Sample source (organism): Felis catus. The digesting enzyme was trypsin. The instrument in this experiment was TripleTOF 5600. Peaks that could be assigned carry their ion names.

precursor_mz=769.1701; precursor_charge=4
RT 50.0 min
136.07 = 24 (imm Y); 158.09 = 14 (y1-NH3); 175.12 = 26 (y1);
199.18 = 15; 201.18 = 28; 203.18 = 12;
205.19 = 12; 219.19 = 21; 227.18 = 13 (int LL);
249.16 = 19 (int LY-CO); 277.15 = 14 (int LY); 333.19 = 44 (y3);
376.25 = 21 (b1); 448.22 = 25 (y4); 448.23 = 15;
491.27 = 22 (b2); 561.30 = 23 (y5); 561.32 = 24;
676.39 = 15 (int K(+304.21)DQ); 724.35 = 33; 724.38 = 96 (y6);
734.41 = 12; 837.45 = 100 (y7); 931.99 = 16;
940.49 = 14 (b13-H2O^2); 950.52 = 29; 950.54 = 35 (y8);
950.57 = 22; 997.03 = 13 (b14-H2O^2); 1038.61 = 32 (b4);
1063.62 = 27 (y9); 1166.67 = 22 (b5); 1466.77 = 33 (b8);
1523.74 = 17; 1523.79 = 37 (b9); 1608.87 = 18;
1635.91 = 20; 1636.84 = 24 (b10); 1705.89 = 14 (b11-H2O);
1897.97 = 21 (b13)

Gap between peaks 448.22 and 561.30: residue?
A gap of 113.08 fits leucine or isoleucine (L/I), residue mass 113.08.

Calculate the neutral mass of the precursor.
From (m/z − 1.00728) × 4 we get 3072.651 Da.

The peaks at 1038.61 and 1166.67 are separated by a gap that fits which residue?
Subtraction gives 128.06, which matches the residue mass of glutamine (Q) (128.06).

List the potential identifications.
(+304.21)-ADK(+304.21)DQANDGLSSSLLILYLDSAR
Reliability: 99%
Alternative assignments: none

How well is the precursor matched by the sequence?
We calculate m/z 769.1711, so the error is -1.3 ppm.

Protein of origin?
Extended synaptotagmin 2 (ESYT2, A0ABI7VRF6), residues 442 to 464.

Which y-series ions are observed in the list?
y1, y3, y4, y5, y6, y7, y8 and y9.

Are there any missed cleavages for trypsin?
The sequence shows 1: after K3.